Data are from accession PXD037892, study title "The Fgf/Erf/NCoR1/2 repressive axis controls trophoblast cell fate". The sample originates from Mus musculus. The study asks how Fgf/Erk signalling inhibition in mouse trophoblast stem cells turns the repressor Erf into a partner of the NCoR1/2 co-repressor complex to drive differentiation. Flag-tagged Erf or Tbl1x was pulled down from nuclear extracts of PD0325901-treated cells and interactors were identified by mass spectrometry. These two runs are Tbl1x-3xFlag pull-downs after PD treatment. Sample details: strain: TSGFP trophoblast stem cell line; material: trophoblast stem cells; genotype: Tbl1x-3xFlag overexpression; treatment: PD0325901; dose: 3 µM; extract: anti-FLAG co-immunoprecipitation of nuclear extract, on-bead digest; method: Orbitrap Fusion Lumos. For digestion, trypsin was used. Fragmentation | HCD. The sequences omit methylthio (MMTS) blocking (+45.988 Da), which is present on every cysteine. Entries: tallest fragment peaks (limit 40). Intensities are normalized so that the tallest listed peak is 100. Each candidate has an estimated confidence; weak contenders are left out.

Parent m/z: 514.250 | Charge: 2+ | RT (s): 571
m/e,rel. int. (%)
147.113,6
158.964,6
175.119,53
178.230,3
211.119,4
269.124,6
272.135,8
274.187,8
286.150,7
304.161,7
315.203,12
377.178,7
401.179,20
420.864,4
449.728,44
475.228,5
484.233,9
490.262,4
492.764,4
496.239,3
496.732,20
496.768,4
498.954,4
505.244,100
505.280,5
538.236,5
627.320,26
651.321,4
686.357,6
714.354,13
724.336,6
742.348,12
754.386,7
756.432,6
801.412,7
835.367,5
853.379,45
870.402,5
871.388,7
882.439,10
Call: ERDHISDR (firm, 99%)
Chemical formula: C40H66N16O16
From protein: Splicing regulatory glutamine/lysine-rich protein 1 (Srek1, Q8BZX4)
Residues: 407-414
Fragment annotation: 175.119 (y1); 269.124 (b2-NH3); 272.135 (y2-H2O); 286.150 (b2); 377.178 (y3); 401.179 (b3); 449.728 (y7++); 490.262 (y4); 505.244 (precursor-H2O++); 538.236 (b4); 627.320 (y5); 651.321 (b5); 724.336 (y6-H2O); 742.348 (y6); 835.367 (b7-H2O); 853.379 (b7)